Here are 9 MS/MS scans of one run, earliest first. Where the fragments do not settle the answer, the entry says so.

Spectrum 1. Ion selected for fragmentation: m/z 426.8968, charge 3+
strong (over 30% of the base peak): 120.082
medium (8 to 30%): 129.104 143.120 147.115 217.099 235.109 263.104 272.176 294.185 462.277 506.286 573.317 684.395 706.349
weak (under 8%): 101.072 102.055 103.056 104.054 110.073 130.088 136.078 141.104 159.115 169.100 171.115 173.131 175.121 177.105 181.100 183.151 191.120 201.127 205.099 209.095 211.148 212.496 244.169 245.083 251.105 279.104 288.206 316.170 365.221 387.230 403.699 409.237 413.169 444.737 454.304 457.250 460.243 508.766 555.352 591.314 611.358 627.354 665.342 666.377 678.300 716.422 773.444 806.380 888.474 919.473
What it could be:
* FGSVDGPLPHPR	high
Formula: C58H87N17O16
Precursor mass error: +13.2 ppm
Protein's organism: Homo sapiens
Observed mass: 1277.669 Da
Cleavage: one end was not made by the enzyme
Peak labels: 120.082 -> imm(F), 272.176 -> y2, 506.286 -> y4, 175.121 -> y1, 110.073 -> imm(H), 205.099 -> b2, 773.444 -> y7, 716.422 -> y6, 888.474 -> y8, 365.221 -> GPLP internal, 177.105 -> a2, 387.230 -> y7++, 409.237 -> y3, 444.737 -> y8++

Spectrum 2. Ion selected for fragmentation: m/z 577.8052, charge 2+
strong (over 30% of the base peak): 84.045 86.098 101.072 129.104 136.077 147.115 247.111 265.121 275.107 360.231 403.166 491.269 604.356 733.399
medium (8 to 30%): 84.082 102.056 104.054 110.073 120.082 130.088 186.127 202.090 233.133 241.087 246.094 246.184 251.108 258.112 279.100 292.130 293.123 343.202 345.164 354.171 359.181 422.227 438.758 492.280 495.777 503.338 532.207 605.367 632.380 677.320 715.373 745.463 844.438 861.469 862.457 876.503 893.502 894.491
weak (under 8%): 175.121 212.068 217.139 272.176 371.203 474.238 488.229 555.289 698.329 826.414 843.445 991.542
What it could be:
* YDMLESIRK	high
Formula: C50H83N13O16S
Precursor mass error: +13.6 ppm
Observed mass: 1153.596 Da
Cleavage: one end was not made by the enzyme
Peak labels: 136.077 -> imm(Y), 86.098 -> imm(L/I), 84.045 -> imm(E-H2O), 147.115 -> y1, 129.104 -> y1-H2O, 104.054 -> imm(M), 632.380 -> y5, 279.100 -> b2, 745.463 -> y6, 876.503 -> y7, 130.088 -> y1-NH3, 84.082 -> imm(K-NH3), 102.056 -> imm(E), 503.338 -> y4, 438.758 -> y7++, 251.108 -> a2, 991.542 -> y8

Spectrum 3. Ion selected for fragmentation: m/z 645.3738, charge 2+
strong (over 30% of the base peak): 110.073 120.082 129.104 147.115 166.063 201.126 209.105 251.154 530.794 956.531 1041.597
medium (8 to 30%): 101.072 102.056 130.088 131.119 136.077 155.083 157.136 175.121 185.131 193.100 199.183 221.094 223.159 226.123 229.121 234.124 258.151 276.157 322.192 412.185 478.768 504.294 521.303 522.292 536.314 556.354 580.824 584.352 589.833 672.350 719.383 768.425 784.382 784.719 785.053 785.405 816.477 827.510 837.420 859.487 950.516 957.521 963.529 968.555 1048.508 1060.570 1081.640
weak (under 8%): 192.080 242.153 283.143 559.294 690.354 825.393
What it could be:
* AHLSLPDPQALK	moderate
Observed mass: 1288.733 Da
Peak labels: 129.104 -> y1-H2O, 110.073 -> imm(H), 209.105 -> b2, 147.115 -> y1, 556.354 -> y5, 322.192 -> b3, 130.088 -> y1-NH3, 101.072 -> imm(Q), 968.555 -> y9, 1081.640 -> y10

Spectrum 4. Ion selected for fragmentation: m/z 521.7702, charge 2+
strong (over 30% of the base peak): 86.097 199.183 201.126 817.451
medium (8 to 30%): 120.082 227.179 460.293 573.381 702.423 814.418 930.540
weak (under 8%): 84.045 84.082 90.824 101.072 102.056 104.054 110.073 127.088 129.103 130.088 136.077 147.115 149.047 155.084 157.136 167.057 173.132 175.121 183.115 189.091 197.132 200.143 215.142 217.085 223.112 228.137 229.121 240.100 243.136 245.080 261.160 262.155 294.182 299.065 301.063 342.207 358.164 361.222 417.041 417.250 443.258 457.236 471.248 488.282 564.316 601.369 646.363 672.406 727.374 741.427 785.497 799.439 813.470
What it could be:
* DISYFGVGGK	moderate
Observed mass: 1041.526 Da
Peak labels: 86.097 -> imm(L/I), 201.126 -> a2, 120.082 -> imm(F), 814.418 -> y8, 229.121 -> b2, 129.103 -> y1-H2O, 136.077 -> imm(Y), 147.115 -> y1, 261.160 -> y3, 564.316 -> y6, 84.082 -> imm(K-NH3), 417.250 -> y5, 130.088 -> y1-NH3, 727.374 -> y7

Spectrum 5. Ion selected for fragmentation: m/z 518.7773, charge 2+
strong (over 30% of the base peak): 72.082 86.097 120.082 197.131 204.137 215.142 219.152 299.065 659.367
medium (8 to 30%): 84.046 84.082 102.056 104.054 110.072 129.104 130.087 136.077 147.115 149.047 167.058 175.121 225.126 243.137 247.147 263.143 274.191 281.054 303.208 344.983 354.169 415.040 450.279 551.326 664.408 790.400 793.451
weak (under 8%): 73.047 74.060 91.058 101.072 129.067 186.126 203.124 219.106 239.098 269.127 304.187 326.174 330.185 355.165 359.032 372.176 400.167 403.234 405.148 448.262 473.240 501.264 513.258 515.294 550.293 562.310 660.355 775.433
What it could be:
* FVMPNGMLK	moderate
Observed mass: 1035.540 Da
Peak labels: 86.097 -> imm(L/I), 120.082 -> imm(F), 219.152 -> a2, 72.082 -> imm(V), 659.367 -> y6, 247.147 -> b2, 129.104 -> y1-H2O, 790.400 -> y7, 104.054 -> imm(M), 147.115 -> y1, 84.082 -> imm(K-NH3), 130.087 -> y1-NH3, 400.167 -> MPNG internal, 448.262 -> y4, 330.185 -> y6++, 562.310 -> y5, 513.258 -> PNGML internal, 269.127 -> PNG internal

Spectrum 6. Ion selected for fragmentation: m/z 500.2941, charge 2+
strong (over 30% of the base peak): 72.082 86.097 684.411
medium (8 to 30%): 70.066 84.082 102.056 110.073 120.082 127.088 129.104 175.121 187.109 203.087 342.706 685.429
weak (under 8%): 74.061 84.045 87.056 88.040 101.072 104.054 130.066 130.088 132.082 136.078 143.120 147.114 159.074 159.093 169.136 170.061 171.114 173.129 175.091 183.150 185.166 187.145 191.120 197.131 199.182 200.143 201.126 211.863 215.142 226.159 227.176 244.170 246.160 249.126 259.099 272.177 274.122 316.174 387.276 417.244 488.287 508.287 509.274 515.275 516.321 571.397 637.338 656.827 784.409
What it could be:
* MAIPVLEAR	high
Formula: C44H78N12O12S
Precursor mass error: +15.4 ppm
Protein's organism: Homo sapiens
Observed mass: 998.574 Da
Cleavage: one end was not made by the enzyme
Peak labels: 86.097 -> imm(L/I), 684.411 -> y6, 72.082 -> imm(V), 70.066 -> imm(P), 203.087 -> b2, 175.121 -> y1, 342.706 -> y6++, 102.056 -> imm(E), 175.091 -> a2, 104.054 -> imm(M), 488.287 -> y4, 197.131 -> PV internal, 169.136 -> PV-CO internal, 84.045 -> imm(E-H2O), 246.160 -> y2, 316.174 -> b3

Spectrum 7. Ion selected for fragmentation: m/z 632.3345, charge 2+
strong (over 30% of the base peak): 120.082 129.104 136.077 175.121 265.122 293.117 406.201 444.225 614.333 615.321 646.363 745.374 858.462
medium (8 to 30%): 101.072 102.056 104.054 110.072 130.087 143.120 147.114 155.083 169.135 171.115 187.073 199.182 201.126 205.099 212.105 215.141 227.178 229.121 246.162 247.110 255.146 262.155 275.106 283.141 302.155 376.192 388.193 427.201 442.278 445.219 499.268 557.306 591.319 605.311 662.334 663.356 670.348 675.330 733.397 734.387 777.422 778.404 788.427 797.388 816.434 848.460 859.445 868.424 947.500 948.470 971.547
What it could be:
* EYLLMGIPGDR	very high
Formula: C56H90N14O17S
Precursor mass error: +17.0 ppm
Protein's organism: Homo sapiens
Observed mass: 1262.654 Da
Cleavage: one end was not made by the enzyme
Peak labels: 614.333 -> y6, 745.374 -> y7, 293.117 -> b2, 444.225 -> y4, 265.122 -> a2, 858.462 -> y8, 175.121 -> y1, 136.077 -> imm(Y), 406.201 -> b3, 971.547 -> y9, 102.056 -> a1, 388.193 -> b3-H2O, 427.201 -> y4-NH3, 199.182 -> LL-CO internal, 227.178 -> LL internal, 302.155 -> LMG internal, 104.054 -> imm(M), 155.083 -> PG internal, 275.106 -> b2-H2O, 557.306 -> y5, 143.120 -> GI-CO internal, 171.115 -> GI internal

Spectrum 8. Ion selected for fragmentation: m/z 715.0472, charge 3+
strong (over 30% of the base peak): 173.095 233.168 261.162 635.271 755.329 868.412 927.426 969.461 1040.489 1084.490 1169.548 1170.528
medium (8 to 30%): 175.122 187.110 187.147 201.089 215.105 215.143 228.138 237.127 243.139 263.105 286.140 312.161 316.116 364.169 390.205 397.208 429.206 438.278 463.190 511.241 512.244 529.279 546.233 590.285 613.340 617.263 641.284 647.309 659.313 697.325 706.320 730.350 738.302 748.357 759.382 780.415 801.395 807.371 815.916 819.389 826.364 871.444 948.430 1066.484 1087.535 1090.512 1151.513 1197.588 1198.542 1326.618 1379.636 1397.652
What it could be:
* DVAVQIISNIYHNFPEQR	moderate
Observed mass: 2142.120 Da
Peak labels: 927.426 -> y7, 512.244 -> y4-NH3, 286.140 -> b3, 187.110 -> a2, 215.105 -> b2, 1090.512 -> y8, 759.382 -> y12++, 871.444 -> y14-NH3++, 529.279 -> y4, 815.916 -> y13++, 175.122 -> y1, 659.313 -> y10++

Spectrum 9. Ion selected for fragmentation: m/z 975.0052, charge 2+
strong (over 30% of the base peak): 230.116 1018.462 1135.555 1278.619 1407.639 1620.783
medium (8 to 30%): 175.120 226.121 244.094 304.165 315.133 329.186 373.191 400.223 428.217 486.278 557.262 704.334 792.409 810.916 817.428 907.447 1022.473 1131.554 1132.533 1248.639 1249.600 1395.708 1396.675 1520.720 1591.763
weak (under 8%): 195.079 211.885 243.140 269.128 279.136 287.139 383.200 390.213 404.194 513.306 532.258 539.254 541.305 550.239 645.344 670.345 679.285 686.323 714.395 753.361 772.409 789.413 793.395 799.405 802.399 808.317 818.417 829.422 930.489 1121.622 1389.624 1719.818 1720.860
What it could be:
* TQVPQFILDDFIQNDR	very high
Formula: C87H133N23O28
Precursor mass error: +13.7 ppm
Protein's organism: Homo sapiens
Observed mass: 1947.996 Da
Cleavage: one end was not made by the enzyme
Peak labels: 230.116 -> b2, 1135.555 -> y9, 1395.708 -> y11, 1022.473 -> y8, 810.916 -> y13++, 1248.639 -> y10, 373.191 -> PQF internal, 329.186 -> b3, 175.120 -> y1, 907.447 -> y7, 792.409 -> y6, 486.278 -> PQFI internal, 532.258 -> y4, 802.399 -> y13-NH3++, 645.344 -> y5, 714.395 -> PQFILD internal, 404.194 -> y3

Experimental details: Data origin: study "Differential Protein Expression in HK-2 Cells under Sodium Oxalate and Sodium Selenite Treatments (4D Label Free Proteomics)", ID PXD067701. This one is from Homo sapiens. Sample details: strain: HK-2; material: cells. The protease used was trypsin. Instrument used: Q Exactive. Fragmentation used: HCD.